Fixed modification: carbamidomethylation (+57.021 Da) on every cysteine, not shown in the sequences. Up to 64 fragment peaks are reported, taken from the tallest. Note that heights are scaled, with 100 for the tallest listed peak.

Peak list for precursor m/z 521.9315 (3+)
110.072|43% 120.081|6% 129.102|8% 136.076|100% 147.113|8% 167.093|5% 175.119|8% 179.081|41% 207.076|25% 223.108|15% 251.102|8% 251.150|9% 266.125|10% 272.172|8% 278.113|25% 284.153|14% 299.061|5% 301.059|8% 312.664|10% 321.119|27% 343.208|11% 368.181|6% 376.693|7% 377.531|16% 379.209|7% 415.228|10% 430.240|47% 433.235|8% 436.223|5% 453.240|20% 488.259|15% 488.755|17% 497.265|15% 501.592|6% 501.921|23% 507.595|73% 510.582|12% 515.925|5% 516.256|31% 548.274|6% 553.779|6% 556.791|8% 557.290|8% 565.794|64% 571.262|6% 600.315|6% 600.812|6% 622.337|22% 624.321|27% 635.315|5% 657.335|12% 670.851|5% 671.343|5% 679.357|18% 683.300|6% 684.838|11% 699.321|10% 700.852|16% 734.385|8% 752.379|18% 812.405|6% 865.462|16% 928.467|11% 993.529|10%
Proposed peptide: [Carbamyl]-YNLHQIQGHSAPR
Est. probability: 99%
Modifications: carbamylation on the N-terminus
Chemical formula: C67H102N24O20
Mass error: +1.6 ppm
Cleavages seen: 12 of 12
Source protein: RNA/RNP complex-1-interacting phosphatase (DUSP11, O75319)
Residues: 239-251
Precursor neutral mass: 1562.773 Da
Fragment matches:
110.072|43%(immonium H) 120.081|6%(n/a) 129.102|8%(n/a) 136.076|100%(immonium Y) 147.113|8%(n/a) 167.093|5%(n/a) 175.119|8%(y1) 179.081|41%(a1) 207.076|25%(b1) 223.108|15%(n/a) 251.102|8%(n/a) 251.150|9%(int LH) 266.125|10%(int HQ) 272.172|8%(y2) 278.113|25%(n/a) 284.153|14%(y5²⁺) 299.061|5%(n/a) 301.059|8%(n/a) 312.664|10%(y6²⁺) 321.119|27%(b2) 343.208|11%(y3) 368.181|6%(y7-NH3²⁺) 376.693|7%(y7²⁺) 377.531|16%(y10³⁺) 379.209|7%(int LHQ) 415.228|10%(y11³⁺) 430.240|47%(y4) 433.235|8%(y8²⁺) 436.223|5%(n/a) 453.240|20%(y12³⁺) 488.259|15%(y9-H2O²⁺) 488.755|17%(y9-NH3²⁺) 497.265|15%(y9²⁺) 501.592|6%(n/a) 501.921|23%(n/a) 507.595|73%(n/a) 510.582|12%(n/a) 515.925|5%(p-H2O³⁺) 516.256|31%(p-NH3³⁺) 548.274|6%(n/a) 553.779|6%(n/a) 556.791|8%(y10-H2O²⁺) 557.290|8%(y10-H2O²⁺ M+1) 565.794|64%(y10²⁺) 571.262|6%(b4) 600.315|6%(n/a) 600.812|6%(n/a) 622.337|22%(y11²⁺) 624.321|27%(y6) 635.315|5%(n/a) 657.335|12%(n/a) 670.851|5%(n/a) 671.343|5%(n/a) 679.357|18%(y12²⁺) 683.300|6%(n/a) 684.838|11%(n/a) 699.321|10%(b5) 700.852|16%(n/a) 734.385|8%(n/a) 752.379|18%(y7) 812.405|6%(b6) 865.462|16%(y8) 928.467|11%(n/a) 993.529|10%(y9)

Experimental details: Taxon: Homo sapiens. The sample: strain: U2OS; treatment: hydroxyurea; time: 24 h; extract: His10-SUMO-2 conjugate purification (denaturing). The peptides come from proteins digested with trypsin. Fragmentation | HCD.